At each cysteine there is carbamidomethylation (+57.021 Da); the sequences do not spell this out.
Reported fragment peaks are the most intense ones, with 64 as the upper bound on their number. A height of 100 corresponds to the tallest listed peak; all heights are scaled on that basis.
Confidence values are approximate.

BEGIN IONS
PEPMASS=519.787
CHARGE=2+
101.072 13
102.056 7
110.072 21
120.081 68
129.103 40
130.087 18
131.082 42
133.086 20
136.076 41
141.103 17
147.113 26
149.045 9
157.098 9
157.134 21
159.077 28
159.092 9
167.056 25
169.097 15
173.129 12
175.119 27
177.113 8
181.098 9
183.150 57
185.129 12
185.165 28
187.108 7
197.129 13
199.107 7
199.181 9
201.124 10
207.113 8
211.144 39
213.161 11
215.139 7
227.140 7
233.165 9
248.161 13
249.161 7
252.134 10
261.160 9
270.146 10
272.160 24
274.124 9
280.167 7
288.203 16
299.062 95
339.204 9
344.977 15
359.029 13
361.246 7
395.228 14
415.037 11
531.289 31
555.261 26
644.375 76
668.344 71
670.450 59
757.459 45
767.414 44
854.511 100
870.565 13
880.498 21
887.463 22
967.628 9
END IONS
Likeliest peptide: SALVLCFTK
Posterior probability: 99%
Elemental formula: C47H79N11O13S | Intensity explained: 29% | Bonds covered: 7 of 8 | Protein: Nuclear pore complex protein (Tb11.02.0460, Q386L6) | Position in protein: 308-316 | Taxon: Trypanosoma brucei | Stretches of unproven order: S1-A2
Ion assignments: y1 +K 147.113, y2 +T 248.161, y3 +F 395.228, y4 +C 555.261, y5 +L 668.344, y6 +V 767.414, y7 +L 880.498, b2 +SA 159.077, b3 +L 272.160, y1-H2O 129.103, y1-NH3 130.087, a2 131.082, immonium F 120.081

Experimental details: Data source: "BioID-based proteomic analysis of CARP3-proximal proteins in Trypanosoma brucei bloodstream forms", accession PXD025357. Source organism: Trypanosoma brucei. Sample conditions: material: cells; time: bloodstream form. Cleavage enzyme: trypsin. The instrument used was Q Exactive. Peaks come from MaxQuant's processed lists, in which most multiply charged fragments are given as 1+.